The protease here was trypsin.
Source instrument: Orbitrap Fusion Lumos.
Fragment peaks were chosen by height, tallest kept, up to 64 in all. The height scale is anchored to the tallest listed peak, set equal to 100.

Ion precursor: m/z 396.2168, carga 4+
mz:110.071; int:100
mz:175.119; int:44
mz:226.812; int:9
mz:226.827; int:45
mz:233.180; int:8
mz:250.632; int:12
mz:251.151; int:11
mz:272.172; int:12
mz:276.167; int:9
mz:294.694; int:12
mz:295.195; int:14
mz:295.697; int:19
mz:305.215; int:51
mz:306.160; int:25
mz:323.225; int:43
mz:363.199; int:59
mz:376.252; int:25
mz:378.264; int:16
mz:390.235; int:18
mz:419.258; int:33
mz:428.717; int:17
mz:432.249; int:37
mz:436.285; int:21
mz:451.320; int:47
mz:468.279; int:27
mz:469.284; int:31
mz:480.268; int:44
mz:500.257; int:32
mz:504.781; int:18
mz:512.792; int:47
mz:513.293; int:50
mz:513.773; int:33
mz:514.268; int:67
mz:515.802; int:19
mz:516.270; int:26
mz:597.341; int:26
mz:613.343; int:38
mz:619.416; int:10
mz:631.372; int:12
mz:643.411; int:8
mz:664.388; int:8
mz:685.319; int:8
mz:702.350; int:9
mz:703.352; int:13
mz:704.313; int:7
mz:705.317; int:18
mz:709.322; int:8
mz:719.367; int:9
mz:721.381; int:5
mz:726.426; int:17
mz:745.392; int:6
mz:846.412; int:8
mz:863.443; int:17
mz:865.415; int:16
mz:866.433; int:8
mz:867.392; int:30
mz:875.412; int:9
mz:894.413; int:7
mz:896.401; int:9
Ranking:
1. (tmtpro)-NQGDHLLHSTR - 99%
Formula: C60[13C]7H109N21[15N]2O21; Precursor mass error: +2.3 ppm; Matched intensity: 33%; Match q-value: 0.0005; Observed mass: 1580.838 Da; Residues the ladder does not order: Q2-D4
Explained peaks: imm H 110.071; y3 363.199; intact tag 305.215; y1 175.119; y5 613.343; y7++ 432.249; b1 419.258; y4 500.257; b5++ 428.717; y6 726.426; y4++ 250.632; b4 719.367; y2 276.167